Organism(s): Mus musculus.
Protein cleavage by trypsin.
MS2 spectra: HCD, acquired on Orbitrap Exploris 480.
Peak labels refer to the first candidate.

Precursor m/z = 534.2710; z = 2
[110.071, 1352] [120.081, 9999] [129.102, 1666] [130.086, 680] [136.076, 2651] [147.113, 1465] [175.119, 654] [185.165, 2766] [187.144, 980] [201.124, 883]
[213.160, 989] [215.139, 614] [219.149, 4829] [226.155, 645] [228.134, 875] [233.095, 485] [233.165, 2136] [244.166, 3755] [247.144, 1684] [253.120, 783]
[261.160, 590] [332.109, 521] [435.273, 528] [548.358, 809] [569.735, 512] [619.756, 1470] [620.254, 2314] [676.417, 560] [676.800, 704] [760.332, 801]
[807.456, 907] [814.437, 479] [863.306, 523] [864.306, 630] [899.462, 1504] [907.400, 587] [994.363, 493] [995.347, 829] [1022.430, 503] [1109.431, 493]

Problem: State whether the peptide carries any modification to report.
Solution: None to report.

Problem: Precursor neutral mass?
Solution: 1066.527 Da [(m/z − 1.00728) × 2].

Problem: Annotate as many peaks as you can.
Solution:
mz,ion
120.081,immonium F
807.456,y6
548.358,y4
175.119,y1
676.417,y5
435.273,y3
233.095,a2

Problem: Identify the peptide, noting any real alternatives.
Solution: EMMQLFIR
Probability: 99%